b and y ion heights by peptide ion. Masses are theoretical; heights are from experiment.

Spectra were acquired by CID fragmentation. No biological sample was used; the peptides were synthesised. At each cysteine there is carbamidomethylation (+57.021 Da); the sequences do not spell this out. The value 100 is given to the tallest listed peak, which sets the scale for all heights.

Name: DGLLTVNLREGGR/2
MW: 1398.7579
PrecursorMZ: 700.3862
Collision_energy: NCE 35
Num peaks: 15
286.1397 2 b3
289.1619 3 y3
401.2199 1 y7 2+
418.2045 2 y4
501.2780 1 y9 2+
556.3090 1 b10 2+
557.8200 3 y10 2+
613.3304 5 b12 2+
614.3621 1 y11 2+
642.8727 100 y12 2+
801.4326 1 y7
982.5680 2 b9
1001.5486 1 y9
1111.6106 4 b10
1225.6536 1 b12

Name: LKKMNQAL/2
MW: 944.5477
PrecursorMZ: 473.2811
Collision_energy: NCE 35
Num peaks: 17
203.1390 12 y2
242.1863 25 b2
308.1860 2 b5 2+
331.1976 5 y3
352.6916 11 y6 2+
370.2813 14 b3
372.2153 6 b6 2+
407.7338 78 b7 2+
416.7391 74 y7 2+
445.2405 15 y4
501.3217 19 b4
576.2810 7 y5
615.3647 9 b5
704.3760 100 y6
743.4233 19 b6
814.4604 11 b7
832.4709 11 y7

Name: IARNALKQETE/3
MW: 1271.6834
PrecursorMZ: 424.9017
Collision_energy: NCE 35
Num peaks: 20
148.0604 14 y1
185.1284 1 b2
249.1081 10 y2
263.6584 4 b5 2+
320.2005 12 b6 2+
341.2296 3 b3
374.1978 2 y6 2+
384.2480 2 b7 2+
409.7163 3 y7 2+
448.2773 3 b8 2+
455.2725 2 b4
506.2093 2 y4
512.7985 22 b9 2+
526.3096 13 b5
544.7884 7 y9 2+
563.3224 100 b10 2+
580.3069 9 y10 2+
634.3043 18 y5
639.3937 14 b6
747.3883 2 y6

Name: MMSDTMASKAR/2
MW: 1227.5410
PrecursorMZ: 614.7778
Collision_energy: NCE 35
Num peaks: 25
175.1190 3 y1
246.1561 6 y2
263.0883 18 b2
332.1840 3 y6 2+
350.1203 6 b3
374.2510 13 y3
382.7078 11 y7 2+
440.2213 8 y8 2+
461.2831 26 y4
465.1472 19 b4
483.7373 94 y9 2+
492.2034 3 b9 2+
532.3202 58 y5
549.2575 60 y10 2+
566.1949 21 b5
663.3607 29 y6
697.2354 5 b6
764.4083 53 y7
768.2725 5 b7
855.3045 6 b8
879.4353 21 y8
966.4673 100 y9
983.3995 5 b9
1054.4366 8 b10
1097.5078 13 y10

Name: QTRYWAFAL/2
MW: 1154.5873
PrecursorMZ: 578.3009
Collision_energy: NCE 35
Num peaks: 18
203.1390 9 y2
350.2074 6 y3
386.2146 2 b3
403.7008 2 b6 2+
421.2445 3 y4
463.7478 5 y7 2+
477.2350 18 b7 2+
512.7536 100 b8 2+
514.2716 5 y8 2+
549.2780 4 b4
607.3239 2 y5
735.3573 8 b5
770.3872 1 y6
806.3944 14 b6
926.4883 3 y7
953.4628 26 b7
1024.4999 5 b8
1027.5360 2 y8

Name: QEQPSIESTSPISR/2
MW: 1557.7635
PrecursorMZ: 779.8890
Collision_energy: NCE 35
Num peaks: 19
258.1085 4 b2
262.1510 4 y2
386.1670 17 b3
472.2878 32 y4
559.3198 23 y5
587.3091 45 y11 2+
651.3384 17 y12 2+
660.3675 11 y6
683.3359 9 b6
715.8597 2 y13 2+
747.3995 40 y7
812.3785 6 b7
876.4421 66 y8
989.5262 9 y9
1000.4582 4 b9
1076.5582 4 y10
1087.4902 6 b10
1173.6110 100 y11
1301.6696 13 y12

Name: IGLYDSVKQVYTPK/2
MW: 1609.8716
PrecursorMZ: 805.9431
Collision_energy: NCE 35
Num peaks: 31
244.1656 36 y2
284.1969 11 b3
345.2133 36 y3
432.2529 2 y7 2+
447.2602 5 b4
502.7742 3 b9 2+
508.2766 17 y4
525.3031 6 y9 2+
552.3084 2 b10 2+
562.2871 24 b5
582.8166 14 y10 2+
607.3450 27 y5
633.8401 3 b11 2+
649.3192 5 b6
664.3483 76 y11 2+
684.3639 5 b12 2+
720.8903 35 y12 2+
732.8903 8 b13 2+
735.4036 54 y6
748.3876 21 b7
749.4010 71 y13 2+
863.4985 76 y7
876.4825 11 b8
962.5670 25 y8
1004.5411 14 b9
1049.5990 75 y9
1103.6095 33 b10
1164.6259 62 y10
1266.6729 51 b11
1327.6892 16 y11
1367.7206 100 b12